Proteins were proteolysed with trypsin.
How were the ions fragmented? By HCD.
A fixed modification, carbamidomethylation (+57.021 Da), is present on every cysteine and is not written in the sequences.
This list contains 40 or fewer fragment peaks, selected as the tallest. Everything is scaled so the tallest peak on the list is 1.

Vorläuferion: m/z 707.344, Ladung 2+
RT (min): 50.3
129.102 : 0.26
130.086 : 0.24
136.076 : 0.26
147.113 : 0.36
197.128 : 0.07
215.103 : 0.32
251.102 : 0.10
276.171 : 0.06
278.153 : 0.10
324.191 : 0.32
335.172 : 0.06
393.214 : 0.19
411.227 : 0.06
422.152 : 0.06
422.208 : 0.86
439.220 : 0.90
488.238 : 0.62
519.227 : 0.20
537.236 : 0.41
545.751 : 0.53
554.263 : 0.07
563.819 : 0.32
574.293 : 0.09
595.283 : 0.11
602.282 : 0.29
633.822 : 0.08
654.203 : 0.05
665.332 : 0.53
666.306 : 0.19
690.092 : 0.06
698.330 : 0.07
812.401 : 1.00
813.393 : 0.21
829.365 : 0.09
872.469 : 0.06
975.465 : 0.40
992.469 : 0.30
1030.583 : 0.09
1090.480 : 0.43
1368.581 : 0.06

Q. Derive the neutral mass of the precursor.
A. The value is 1412.673 Da, the product of (m/z − 1.00728) and 2.

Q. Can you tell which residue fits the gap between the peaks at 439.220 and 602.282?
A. The spacing of 163.062 matches tyrosine (Y), whose residue mass is 163.063.

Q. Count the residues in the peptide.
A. It contains 12 residues.

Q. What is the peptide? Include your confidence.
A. (pyro)-QLVDYFKDSGMK
Estimated probability: 0.99
Other candidates: nothing close

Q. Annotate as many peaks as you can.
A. 129.102 = y1-H2O, 130.086 = y1-NH3, 136.076 = Y immonium, 147.113 = y1, 197.128 = a2, 215.103 = internal VD, 276.171 = internal FK, 278.153 = y2, 324.191 = b3, 335.172 = y3, 411.227 = a4, 422.208 = y4, 439.220 = b4, 488.238 = y8++, 519.227 = y5-H2O, 537.236 = y5, 545.751 = y9++, 554.263 = internal DYFK, 574.293 = a5, 595.283 = y10++, 602.282 = b5, 665.332 = y6, 698.330 = prec-H2O++, 812.401 = y7, 975.465 = y8, 992.469 = b8, 1090.480 = y9